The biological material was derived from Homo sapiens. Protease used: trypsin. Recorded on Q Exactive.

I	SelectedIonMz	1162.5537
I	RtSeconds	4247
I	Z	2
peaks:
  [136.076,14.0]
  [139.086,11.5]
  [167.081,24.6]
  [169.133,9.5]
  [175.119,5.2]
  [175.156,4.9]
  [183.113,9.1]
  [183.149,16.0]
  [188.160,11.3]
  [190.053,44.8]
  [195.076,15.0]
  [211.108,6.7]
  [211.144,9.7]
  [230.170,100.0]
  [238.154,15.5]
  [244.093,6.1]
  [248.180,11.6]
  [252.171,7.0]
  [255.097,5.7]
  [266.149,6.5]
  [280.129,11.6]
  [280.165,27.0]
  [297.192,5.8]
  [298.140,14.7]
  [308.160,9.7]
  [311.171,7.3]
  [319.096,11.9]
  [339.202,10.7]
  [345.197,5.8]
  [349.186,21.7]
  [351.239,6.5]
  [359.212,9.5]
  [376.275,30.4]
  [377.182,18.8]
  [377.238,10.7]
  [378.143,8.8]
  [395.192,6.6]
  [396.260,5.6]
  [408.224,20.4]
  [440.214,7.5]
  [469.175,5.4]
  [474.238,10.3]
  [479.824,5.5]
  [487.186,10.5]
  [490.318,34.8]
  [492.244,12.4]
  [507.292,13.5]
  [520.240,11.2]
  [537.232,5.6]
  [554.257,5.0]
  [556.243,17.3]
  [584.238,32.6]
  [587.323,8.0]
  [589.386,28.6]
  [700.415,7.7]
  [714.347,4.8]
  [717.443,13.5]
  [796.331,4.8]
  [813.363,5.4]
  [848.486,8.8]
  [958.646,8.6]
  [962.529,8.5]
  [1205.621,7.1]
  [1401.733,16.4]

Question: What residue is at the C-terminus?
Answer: Lysine [K].

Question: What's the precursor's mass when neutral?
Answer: Using (m/z − 1.00728) × 2, the mass is 2323.093 Da.

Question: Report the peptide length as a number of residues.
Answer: 17 amino acid residues.

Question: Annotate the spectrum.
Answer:
376.275,y1 +K[TMT6plex]
490.318,y2 +N
589.386,y3 +V
717.443,y4 +Q
848.486,y5 +M
962.529,y6 +N
1205.621,y8 +NE
1401.733,y10 +PV
190.053,b1 +[Acetyl]-M[Oxidation]
319.096,b2 +E
700.415,y4-NH3
255.097,b2-CH4SO
487.186,b4-H3PO4
584.238,b5-H3PO4
311.171,PVN internal
339.202,PLQ internal
378.143,S[Phospho]PL internal
440.214,PVNE internal
554.257,PVNEN internal
230.170,intact tag

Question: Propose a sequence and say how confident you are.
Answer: [Acetyl]-M[Oxidation]EVS[Phospho]PLQPVNENMQVNK[TMT6plex] (90%)

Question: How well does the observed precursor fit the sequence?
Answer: The deviation from the calculated m/z of 1162.5469 is +5.9 ppm.

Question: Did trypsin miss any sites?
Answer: None.

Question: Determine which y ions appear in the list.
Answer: y1, y2, y3, y4, y5, y6, y8 and y10.